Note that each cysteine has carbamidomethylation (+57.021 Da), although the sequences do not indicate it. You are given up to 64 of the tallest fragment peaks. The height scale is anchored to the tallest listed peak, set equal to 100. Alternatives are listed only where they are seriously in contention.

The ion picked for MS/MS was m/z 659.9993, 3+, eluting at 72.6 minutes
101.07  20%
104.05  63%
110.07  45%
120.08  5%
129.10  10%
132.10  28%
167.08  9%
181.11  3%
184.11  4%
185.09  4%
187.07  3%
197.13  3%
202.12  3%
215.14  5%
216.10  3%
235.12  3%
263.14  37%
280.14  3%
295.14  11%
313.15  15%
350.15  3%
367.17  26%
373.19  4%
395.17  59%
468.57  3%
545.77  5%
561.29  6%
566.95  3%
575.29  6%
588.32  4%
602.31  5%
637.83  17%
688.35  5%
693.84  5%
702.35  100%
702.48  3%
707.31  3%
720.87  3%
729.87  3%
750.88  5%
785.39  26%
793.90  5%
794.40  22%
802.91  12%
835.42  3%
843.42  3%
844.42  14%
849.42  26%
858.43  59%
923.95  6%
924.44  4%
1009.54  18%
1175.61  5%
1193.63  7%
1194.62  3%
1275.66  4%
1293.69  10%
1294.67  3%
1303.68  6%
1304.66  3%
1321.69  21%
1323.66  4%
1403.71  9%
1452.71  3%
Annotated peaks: 132.10: y1, 263.14: y2, 575.29: y5, 187.07: b2, 395.17: b4, 707.31: b7, 545.77: b10^2, 602.31: b11^2, 637.83: b12^2, 1403.71: b13, 702.35: b13^2, 750.88: b14^2, 794.40: b15^2, 858.43: b16^2, 923.95: b17^2, 373.19: y3-H2O, 693.84: b13-NH3^2, 785.39: b15-H2O^2, 849.42: b16-H2O^2, 367.17: a4, 167.08: int(PS-H2O), 185.09: int(PS), 216.10: int(TN), 235.12: int(HP), 280.14: int(AAH), 295.14: int(PTN-H2O), 313.15: int(PTN), 101.07: imm Q, 104.05: imm M, 110.07: imm H
Likeliest peptide: DAAHPTNVQRLAEPSQML
Certainty: near certain, 99%
Other contenders: none
Modifications: none | Molecular formula: C83H136N26O28S | Error: +1.1 ppm | Cleavages seen: 11 of 17 | From protein: Catenin beta-1 (CTNNB1, P35222) | Protein positions: 115-132 | Protein's organism: Homo sapiens | Observed mass: 1976.976 Da

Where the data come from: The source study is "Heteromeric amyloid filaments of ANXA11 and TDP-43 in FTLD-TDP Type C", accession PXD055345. The sample is from Homo sapiens. Recorded for this sample: material: prefrontal cortex, sarkosyl-insoluble filament extract; clinical group: FTLD-TDP type C; extract: sarkosyl-insoluble, chymotrypsin digest; fraction: 3. Proteolysis: chymotrypsin. For these measurements the instrument was Q Exactive Plus and fragmentation was done by HCD.